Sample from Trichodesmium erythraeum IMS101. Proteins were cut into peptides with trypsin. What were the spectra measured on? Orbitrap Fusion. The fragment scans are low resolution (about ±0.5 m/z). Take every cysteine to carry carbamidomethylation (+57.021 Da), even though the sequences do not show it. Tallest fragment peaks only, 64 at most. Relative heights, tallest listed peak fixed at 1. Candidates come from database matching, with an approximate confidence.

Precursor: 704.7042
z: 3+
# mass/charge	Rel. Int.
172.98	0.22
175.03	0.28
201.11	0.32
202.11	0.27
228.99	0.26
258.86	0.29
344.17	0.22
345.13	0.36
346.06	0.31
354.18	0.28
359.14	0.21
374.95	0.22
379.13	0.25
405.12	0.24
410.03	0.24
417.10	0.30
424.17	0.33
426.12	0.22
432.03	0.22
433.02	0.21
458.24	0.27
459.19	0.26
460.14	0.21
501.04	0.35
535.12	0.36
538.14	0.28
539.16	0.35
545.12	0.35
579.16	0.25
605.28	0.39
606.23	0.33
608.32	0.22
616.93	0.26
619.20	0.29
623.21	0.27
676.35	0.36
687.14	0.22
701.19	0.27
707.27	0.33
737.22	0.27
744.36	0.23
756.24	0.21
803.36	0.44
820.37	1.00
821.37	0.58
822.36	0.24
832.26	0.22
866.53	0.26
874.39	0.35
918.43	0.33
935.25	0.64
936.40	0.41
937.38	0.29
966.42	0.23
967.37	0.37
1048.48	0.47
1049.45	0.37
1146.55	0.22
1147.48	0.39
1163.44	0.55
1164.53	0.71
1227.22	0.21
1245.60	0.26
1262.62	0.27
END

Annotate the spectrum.
175.03	y(1) +R
345.13	y(3) +GI
458.24	y(4) +L
605.28	y(5) +F
820.37	y(7) +NT
935.25	y(8) +D
1048.48	y(9) +I
1163.44	y(10) +D
1262.62	y(11) +V
535.12	b(5)
737.22	b(7) +TT
803.36	y(7)-17
1245.60	y(11)-17
619.20	b(6)-17
832.26	b(8)-18
354.18	b(4)-18 or y(6)^2
821.37	y(7) M+1
936.40	y(8) M+1
1049.45	y(9) M+1

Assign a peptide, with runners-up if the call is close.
{"NSGLYTTIVDIDNTFLGIR": 0.99}

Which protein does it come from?
Methyltransferase type 11 (Tery_3236, Q10ZH3), residues 208 to 226.

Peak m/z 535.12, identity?
The peak at m/z 535.12 is b(5): the first 5 residues (NSGLY), charge 1+.

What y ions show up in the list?
y1, y3, y4, y5, y7, y8, y9, y10 and y11.

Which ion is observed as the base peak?
Ion y(7) is the peak at m/z 820.37: the last 7 residues (NTFLGIR), charge 1+.